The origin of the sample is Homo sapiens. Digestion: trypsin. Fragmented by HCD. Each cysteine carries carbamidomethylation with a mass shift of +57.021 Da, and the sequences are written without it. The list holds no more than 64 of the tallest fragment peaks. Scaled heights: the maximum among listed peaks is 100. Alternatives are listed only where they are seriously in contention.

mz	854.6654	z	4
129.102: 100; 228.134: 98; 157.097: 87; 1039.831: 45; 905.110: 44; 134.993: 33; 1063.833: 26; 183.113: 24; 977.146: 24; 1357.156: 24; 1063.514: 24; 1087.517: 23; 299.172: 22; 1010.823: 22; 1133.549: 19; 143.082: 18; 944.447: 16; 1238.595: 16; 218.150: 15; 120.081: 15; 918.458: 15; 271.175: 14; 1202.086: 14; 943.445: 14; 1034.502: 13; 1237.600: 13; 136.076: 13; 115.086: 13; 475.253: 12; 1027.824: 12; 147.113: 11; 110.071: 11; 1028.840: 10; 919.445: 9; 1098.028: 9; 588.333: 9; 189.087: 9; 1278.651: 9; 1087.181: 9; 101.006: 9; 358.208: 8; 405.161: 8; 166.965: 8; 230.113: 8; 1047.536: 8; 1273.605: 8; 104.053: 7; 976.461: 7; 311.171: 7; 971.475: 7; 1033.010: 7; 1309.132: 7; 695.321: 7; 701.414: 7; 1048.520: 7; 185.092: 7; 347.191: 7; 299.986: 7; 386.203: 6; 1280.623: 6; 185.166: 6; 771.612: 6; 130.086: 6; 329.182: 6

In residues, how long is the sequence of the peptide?
Residues: 34.

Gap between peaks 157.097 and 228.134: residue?
The gap is 71.037, which matches alanine (A), residue mass 71.037.

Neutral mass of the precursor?
Evaluating 4 × (m/z − 1.00728) gives 3414.632 Da.

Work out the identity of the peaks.
147.11 → y(1) +K
218.15 → y(2) +A
347.19 → y(3) +E
475.25 → y(4) +Q
588.33 → y(5) +I
701.41 → y(6) +L
1047.54 → y(10)
918.46 → y(17)^2
1098.03 → y(20)^2 +MLD
1133.55 → y(21)^2 +A
1202.09 → y(22)^2 +H
1237.60 → y(23)^2 +A
1357.16 → y(26)^2 +PAA
905.11 → y(26)^3
977.15 → y(28)^3 +TD
1010.82 → y(29)^3 +T
1039.83 → y(30)^3 +S
1063.51 → y(31)^3 +A
1087.18 → y(32)^3 +A
157.10 → b(2) +GV
228.13 → b(3) +A
299.17 → b(4) +A
386.20 → b(5) +S
943.45 → b(29)^3
130.09 → y(1)-17
329.18 → y(3)-18
129.10 → a(2)
271.18 → a(4)
358.21 → a(5)
115.09 → int(AA-28)
143.08 → int(AA)
189.09 → int(ST)
230.11 → int(AAS)
311.17 → int(PAAA)
405.16 → int(STTD)
104.05 → imm. M
110.07 → imm. H
1087.52 → y(32)^3 13C

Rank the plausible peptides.
GVAASTTDPAAAHAMLDSARDVMEGSAMLIQEAK (very high)

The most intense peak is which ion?
At m/z 129.102: a(2), corresponding to the first 2 residues (GV), charge 1+, minus CO.